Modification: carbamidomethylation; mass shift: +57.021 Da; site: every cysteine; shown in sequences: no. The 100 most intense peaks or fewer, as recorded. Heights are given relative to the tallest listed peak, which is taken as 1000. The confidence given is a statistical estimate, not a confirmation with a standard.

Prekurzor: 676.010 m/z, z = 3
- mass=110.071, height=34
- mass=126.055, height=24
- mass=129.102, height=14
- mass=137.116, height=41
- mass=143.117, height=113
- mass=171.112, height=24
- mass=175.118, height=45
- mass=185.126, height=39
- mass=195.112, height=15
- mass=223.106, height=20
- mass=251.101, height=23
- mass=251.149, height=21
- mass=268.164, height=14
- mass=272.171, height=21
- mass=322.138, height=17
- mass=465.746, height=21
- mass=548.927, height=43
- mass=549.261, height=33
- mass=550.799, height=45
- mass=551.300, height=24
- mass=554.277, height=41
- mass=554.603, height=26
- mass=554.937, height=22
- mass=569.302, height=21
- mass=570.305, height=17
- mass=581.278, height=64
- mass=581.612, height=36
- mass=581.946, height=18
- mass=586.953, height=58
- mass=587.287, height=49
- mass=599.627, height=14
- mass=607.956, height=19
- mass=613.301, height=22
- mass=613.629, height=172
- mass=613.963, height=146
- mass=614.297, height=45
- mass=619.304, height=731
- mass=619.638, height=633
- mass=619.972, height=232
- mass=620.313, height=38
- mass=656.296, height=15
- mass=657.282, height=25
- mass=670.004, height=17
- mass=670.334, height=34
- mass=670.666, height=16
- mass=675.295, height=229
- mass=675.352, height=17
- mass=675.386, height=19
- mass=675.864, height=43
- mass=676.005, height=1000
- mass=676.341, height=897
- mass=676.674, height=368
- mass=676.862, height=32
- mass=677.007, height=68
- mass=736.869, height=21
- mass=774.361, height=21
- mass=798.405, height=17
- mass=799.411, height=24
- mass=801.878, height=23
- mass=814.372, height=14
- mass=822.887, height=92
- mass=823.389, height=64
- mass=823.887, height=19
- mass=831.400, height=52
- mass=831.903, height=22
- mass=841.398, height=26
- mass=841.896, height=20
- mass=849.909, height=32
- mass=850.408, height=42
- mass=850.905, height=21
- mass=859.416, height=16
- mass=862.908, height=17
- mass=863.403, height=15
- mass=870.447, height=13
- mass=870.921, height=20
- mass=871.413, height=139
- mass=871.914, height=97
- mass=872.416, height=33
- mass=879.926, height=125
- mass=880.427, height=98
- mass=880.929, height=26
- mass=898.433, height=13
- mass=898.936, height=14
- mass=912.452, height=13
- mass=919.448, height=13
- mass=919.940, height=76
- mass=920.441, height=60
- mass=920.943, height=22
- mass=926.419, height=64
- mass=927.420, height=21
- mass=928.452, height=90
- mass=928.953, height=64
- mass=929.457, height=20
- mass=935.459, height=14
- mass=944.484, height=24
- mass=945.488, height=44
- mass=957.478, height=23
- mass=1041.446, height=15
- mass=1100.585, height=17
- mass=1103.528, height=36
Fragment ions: 676.005 = p³⁺, 676.341 = p³⁺ isotope, 619.304 = y16³⁺, 619.638 = y16³⁺ isotope, 676.674 = p³⁺ 2nd isotope, 619.972 = y16³⁺ 2nd isotope, 871.413 = y15-NH3²⁺, 879.926 = y15²⁺, 143.117 = a2, 880.427 = y15²⁺ isotope, 871.914 = y15-NH3²⁺ isotope, 822.887 = y14-NH3²⁺, 928.452 = y16²⁺, 919.940 = y16-NH3²⁺, 677.007 = p³⁺ 3rd isotope, 823.389 = y14-NH3²⁺ isotope, 928.953 = y16²⁺ isotope, 926.419 = y7, 920.441 = y16-NH3²⁺ isotope, 586.953 = y15³⁺, 831.400 = y14²⁺, 587.287 = y15³⁺ isotope, 550.799 = b11²⁺, 175.118 = y1, 554.277 = y4, 670.334 = p-NH3³⁺, 110.071 = imm H, 872.416 = y15-NH3²⁺ 2nd isotope, 880.929 = y15²⁺ 2nd isotope, 171.112 = b2, 551.300 = b11²⁺ isotope, 920.943 = y16-NH3²⁺ 2nd isotope, 831.903 = y14²⁺ isotope, 736.869 = b14²⁺, 927.420 = y7 isotope, 774.361 = y13-NH3²⁺, 929.457 = y16²⁺ 2nd isotope, 870.921 = y15-H2O²⁺, 823.887 = y14-NH3²⁺ 2nd isotope, 1100.585 = b11, 670.004 = p-H2O³⁺, 670.666 = p-NH3³⁺ isotope, 1041.446 = y8, 656.296 = y11²⁺, 268.164 = b3, 919.448 = y16-H2O²⁺
Call: GLPPPPRGGRDWGEHNQR
Certainty: good, 90%
Formula: C87H132N32O25
Matched intensity: 76%
Backbone bonds with an ion: 8 of 17
Organism: Homo sapiens
Observed mass: 2025.008 Da
Stretches of unproven order: G1-L2, P5-R7, G8-R10, W12-E14, H15-Q17

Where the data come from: Sample organism: Homo sapiens. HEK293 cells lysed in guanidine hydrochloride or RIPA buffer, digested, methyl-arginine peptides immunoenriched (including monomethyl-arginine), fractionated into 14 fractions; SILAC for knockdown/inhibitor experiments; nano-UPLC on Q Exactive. The sample: strain: HEK293; material: cells; extract: total proteome; method: SILAC labelling; fraction: 10. For digestion, trypsin was used. Peptides were fragmented with HCD.